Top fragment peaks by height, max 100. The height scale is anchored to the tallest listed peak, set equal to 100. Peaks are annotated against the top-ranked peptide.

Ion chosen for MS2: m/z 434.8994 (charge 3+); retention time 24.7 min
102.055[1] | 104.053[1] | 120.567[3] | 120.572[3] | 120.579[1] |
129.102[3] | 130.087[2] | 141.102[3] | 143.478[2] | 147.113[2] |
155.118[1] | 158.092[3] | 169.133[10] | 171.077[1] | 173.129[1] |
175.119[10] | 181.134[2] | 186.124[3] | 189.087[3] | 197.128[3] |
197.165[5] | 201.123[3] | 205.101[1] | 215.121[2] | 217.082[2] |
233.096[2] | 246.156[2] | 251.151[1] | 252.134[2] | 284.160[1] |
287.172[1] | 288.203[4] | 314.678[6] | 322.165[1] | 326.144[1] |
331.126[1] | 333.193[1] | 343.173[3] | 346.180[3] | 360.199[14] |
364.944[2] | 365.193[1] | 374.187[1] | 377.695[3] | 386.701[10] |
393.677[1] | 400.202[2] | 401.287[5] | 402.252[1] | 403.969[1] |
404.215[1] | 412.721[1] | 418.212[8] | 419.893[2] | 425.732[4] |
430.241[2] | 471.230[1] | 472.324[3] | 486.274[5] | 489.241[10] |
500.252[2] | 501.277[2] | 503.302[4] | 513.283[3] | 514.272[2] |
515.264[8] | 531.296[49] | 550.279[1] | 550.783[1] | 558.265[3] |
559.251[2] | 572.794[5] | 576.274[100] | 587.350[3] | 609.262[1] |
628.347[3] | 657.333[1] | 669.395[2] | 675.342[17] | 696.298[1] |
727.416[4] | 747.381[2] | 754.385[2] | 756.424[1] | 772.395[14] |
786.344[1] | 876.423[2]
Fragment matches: 175.119 (y1), 246.156 (y2), 360.199 (y3), 489.241 (y4), 576.274 (y5), 675.342 (y6), 772.395 (y7), 386.701 (y7²⁺), 186.124 (b1), 287.172 (b2), 418.212 (b3), 531.296 (b4), 628.347 (b5), 314.678 (b5²⁺), 727.416 (b6), 158.092 (y1-NH3), 343.173 (y3-NH3), 471.230 (y4-H2O), 558.265 (y5-H2O), 559.251 (y5-NH3), 657.333 (y6-H2O), 754.385 (y7-H2O), 377.695 (y7-H2O²⁺), 500.252 (y9-NH3²⁺), 550.279 (y10-H2O²⁺), 400.202 (b3-H2O), 513.283 (b4-H2O), 514.272 (b4-NH3), 503.302 (a4), 169.133 (PV-CO internal), 189.087 (SE-CO internal), 197.128 (PV internal), 205.101 (TM-CO internal), 217.082 (SE internal), 233.096 (TM internal), 284.160 (PVS internal), 331.126 (SEN internal), 346.180 (TMI internal), 102.055 (E immonium), 104.053 (M immonium), 550.783 (y10-H2O²⁺ 13C)
Ranked matches:
* (cam)-KTMIPVSENAR - 50%
* K(cam)TMIPVSENAR - 35%
Protein: Mitotic chromosome and X-chromosome-associated protein mix-1 (mix-1, Q09591)
Taxon: Caenorhabditis elegans
Observed mass: 1301.676 Da

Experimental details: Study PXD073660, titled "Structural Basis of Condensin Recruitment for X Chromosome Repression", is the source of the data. The analysed material came from Caenorhabditis elegans. Sample conditions: treatment: BS3 cross-linking; dose: 0.5 mM BS3; extract: in-gel trypsin digest of cross-linked bands. The peptides come from proteins digested with trypsin. The measurements were made on Orbitrap Ascend.